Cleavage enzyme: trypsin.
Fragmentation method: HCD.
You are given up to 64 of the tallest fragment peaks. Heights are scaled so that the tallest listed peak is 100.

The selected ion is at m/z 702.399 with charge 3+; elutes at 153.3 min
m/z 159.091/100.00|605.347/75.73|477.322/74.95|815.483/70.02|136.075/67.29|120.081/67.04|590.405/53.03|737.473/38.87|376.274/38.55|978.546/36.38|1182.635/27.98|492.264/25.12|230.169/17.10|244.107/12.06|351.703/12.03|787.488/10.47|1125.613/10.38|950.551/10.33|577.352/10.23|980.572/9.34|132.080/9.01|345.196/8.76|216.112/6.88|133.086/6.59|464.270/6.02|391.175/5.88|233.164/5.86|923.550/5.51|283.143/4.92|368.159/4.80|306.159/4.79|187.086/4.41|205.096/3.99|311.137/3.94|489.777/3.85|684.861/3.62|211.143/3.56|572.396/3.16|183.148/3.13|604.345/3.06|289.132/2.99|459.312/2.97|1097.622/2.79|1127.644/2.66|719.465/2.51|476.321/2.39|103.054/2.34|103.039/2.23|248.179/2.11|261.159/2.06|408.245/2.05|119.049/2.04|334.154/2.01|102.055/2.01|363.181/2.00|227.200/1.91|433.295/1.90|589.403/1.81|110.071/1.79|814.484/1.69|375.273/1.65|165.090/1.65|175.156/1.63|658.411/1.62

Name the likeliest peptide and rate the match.
1. (tmt)-DFLPLYFGWFLTK(tmt) - 0.99

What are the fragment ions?
imm F at 120.081, imm Y at 136.075, imm W at 159.091, int LP-CO at 183.148, int FG at 205.096, int LP at 211.143, int GW-CO at 216.112, whole tag at 230.169, int FL-CO at 233.164, int GW at 244.107, int FL at 261.159, int YF-CO at 283.143, int WF-CO at 306.159, int YF at 311.137, int WF at 334.154, b1 at 345.196, int YFG at 368.159, y1 at 376.274, int FGW at 391.175, y2-H2O at 459.312, a2 at 464.270, y2 at 477.322, b2 at 492.264, y3-H2O at 572.396, a3 at 577.352, y3 at 590.405, b3 at 605.347, y4-H2O at 719.465, y4 at 737.473, a5 at 787.488, b5 at 815.483, y5 at 923.550, a6 at 950.551, b6 at 978.546, y6 at 980.572, a7 at 1097.622, b7 at 1125.613, y7 at 1127.644, b8 at 1182.635